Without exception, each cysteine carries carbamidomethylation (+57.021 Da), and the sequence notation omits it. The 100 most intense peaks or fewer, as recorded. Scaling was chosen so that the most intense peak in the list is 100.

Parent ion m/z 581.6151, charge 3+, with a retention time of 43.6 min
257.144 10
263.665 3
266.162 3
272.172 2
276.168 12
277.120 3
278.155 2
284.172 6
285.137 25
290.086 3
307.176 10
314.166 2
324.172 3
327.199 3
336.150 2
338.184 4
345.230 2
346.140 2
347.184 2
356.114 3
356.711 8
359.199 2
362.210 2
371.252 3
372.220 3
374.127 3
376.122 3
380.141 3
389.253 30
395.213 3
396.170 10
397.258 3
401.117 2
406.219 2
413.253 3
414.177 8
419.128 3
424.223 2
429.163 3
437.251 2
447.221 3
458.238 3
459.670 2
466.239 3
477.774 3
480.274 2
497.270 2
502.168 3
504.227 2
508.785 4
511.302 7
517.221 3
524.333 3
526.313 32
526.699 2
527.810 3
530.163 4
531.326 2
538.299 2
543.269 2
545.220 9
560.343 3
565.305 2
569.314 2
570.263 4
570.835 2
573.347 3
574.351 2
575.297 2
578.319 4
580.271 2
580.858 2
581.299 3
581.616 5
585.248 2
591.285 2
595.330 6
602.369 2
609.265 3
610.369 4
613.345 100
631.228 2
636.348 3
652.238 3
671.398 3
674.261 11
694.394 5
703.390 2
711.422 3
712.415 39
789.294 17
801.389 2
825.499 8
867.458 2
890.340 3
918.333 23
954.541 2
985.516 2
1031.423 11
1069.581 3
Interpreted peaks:
* 257.14 = a(2)+
* 276.17 = y(2)+
* 277.12 = internal-FE
* 285.14 = b(2)+
* 307.18 = y(5)++
* 338.18 = internal-SHI
* 356.71 = y(6)++
* 376.12 = internal-MED
* 389.25 = y(3)+
* 396.17 = b(3)-H2O+
* 413.25 = y(7)++
* 414.18 = b(3)+
* 437.25 = internal-LVSH
* 459.67 = b(7)++
* 477.77 = y(8)++
* 526.31 = y(4)+
* 545.22 = b(4)+
* 581.62 = prec+++
* 595.33 = y(5)-H2O+
* 609.27 = b(10)++
* 613.35 = y(5)+
* 674.26 = b(5)+
* 712.42 = y(6)+
* 789.29 = b(6)+
* 825.50 = y(7)+
* 890.34 = a(7)+
* 918.33 = b(7)+
* 954.54 = y(8)+
* 1031.42 = b(8)+
Likeliest peptide: HFEMEDELVSHITR (confidence 99%)
PTMs: none | Formula: C75H115N21O25S | Precursor error: +8.1 ppm | Explained intensity: 67% | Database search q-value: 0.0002 | Observed mass: 1741.823 Da

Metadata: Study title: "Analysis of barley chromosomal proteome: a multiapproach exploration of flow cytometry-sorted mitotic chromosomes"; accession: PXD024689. organism=Hordeum vulgare. Experimental condition: strain: Morex. Enzyme: trypsin. What were the spectra measured on? maXis.